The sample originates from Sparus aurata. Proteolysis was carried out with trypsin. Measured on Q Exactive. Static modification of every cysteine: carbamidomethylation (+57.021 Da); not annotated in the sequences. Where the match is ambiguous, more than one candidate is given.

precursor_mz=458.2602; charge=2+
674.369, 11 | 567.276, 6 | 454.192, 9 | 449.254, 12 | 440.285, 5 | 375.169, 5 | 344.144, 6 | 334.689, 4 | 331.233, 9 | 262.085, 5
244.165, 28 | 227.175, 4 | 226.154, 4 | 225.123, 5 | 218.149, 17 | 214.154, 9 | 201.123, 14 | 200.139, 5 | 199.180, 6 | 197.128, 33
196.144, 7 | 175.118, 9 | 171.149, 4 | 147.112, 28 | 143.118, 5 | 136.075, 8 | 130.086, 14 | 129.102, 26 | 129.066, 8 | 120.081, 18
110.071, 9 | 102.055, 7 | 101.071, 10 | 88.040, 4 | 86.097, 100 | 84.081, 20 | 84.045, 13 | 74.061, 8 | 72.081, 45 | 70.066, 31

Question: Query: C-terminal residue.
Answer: K, that is, lysine.

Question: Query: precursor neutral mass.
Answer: 914.506 Da, obtained as 2 × (m/z − 1.00728).

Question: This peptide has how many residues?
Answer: Residue count: 8.

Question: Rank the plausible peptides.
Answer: QIDDILAK
Confidence in the match: 0.99

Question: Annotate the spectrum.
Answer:
84.045,immonium Q-NH3
84.081,immonium K-NH3
86.097,immonium L/I
88.040,immonium D
101.071,a(1)
129.102,y(1)-H2O
130.086,y(1)-NH3
147.112,y(1)
199.180,int. IL-CO
200.139,y(2)-H2O
201.123,y(2)-NH3
214.154,a(2)
218.149,y(2)
225.123,b(2)-NH3
227.175,int. IL
331.233,y(3)
344.144,int. IDD
449.254,precursor-H2O 2+
454.192,b(4)-H2O
567.276,b(5)-H2O
674.369,y(6)

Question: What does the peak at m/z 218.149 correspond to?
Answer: m/z 218.149 = y(2); the last 2 residues (AK), charge 1+.

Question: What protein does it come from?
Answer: Keratin, type I cytoskeletal 18-like (LOC115577206, A0A671WW90), residues 154 to 161.

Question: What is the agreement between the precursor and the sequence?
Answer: m/z (calc) = 458.2609; error = -1.6 ppm.